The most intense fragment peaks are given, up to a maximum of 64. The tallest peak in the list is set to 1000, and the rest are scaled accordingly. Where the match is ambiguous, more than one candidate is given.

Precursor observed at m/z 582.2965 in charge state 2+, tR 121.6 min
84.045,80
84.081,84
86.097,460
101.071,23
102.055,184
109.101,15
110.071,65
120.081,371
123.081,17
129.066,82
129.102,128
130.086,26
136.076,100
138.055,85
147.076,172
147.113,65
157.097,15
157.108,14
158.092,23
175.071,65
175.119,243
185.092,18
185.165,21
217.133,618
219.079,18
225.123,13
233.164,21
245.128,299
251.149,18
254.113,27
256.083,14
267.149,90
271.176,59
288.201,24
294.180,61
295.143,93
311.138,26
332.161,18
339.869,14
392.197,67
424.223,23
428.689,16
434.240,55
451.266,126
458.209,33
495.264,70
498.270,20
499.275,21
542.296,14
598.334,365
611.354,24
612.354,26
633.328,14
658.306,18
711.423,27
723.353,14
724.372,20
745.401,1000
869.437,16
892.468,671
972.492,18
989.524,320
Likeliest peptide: SSPFFFYLR 0.99
Chemical formula: C59H78N12O13; Theoretical neutral mass: 1162.5811 Da; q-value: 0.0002; Residues whose order the peaks leave open: none
Peak identities: 745.401 [y_5] | 892.468 [y_6] | 217.133 [int PF-CO] | 86.097 [Imm-L/I] | 120.081 [Imm-F] | 598.334 [y_4] | 989.524 [y_7] | 245.128 [int PF] | 175.119 [y_1] | 147.076 [a_2] | 451.266 [y_3] | 136.076 [Imm-Y] | 295.143 [int FF] | 267.149 [int FF-CO] | 495.264 [y_7²⁺] | 392.197 [int PFF] | 175.071 [b_2] | 271.176 [y_2-NH3] | 434.240 [y_3-NH3] | 458.209 [int FFY] | 254.113 [b_3-H2O] | 311.138 [int FY] | 288.201 [y_2] | 158.092 [y_1-NH3] | 424.223 [int FYL] | 185.092 [int SP] | 332.161 [int SPF] | 972.492 [y_7-NH3] | 157.097 [int SP-CO] | 157.108 [y_1-H2O]

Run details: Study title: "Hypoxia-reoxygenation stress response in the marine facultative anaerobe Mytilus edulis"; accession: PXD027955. Material from Mytilus edulis was analysed. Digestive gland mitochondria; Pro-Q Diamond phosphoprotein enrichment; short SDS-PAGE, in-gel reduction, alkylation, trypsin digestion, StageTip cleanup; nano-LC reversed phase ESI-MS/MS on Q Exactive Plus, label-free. Experimental condition: material: digestive gland mitochondria; extract: phosphoprotein enrichment; treatment: hypoxia-reoxygenation (10 min anoxia, 15 min reoxygenation). Proteins were cut into peptides with trypsin.